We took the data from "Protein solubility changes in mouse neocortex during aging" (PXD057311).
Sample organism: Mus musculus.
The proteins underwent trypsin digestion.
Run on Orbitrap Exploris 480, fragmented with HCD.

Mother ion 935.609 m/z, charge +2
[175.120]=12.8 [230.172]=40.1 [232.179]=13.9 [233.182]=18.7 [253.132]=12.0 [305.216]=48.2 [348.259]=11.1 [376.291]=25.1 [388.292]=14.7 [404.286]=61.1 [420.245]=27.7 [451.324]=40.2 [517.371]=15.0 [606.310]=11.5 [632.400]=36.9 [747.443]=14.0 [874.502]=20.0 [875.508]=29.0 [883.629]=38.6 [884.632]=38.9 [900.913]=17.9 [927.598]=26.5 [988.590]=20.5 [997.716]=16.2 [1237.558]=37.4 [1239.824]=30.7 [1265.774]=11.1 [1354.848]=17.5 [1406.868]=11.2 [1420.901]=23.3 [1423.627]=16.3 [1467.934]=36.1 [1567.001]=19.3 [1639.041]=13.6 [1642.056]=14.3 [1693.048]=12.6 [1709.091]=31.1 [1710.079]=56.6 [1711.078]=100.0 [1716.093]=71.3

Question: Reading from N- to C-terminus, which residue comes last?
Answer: K, that is, lysine.

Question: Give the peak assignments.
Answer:
mz,ion
451.324,y1 +K(tmtpro)
883.629,y2 +K(tmtpro)
404.286,b1 +(tmtpro)-V
517.371,b2 +L
632.400,b3 +D
874.502,b5 +NQ
376.291,a1
305.216,intact tag
884.632,y2+i

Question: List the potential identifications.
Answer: (tmtpro)-VLDNQIK(tmtpro)K(tmtpro), probability 99%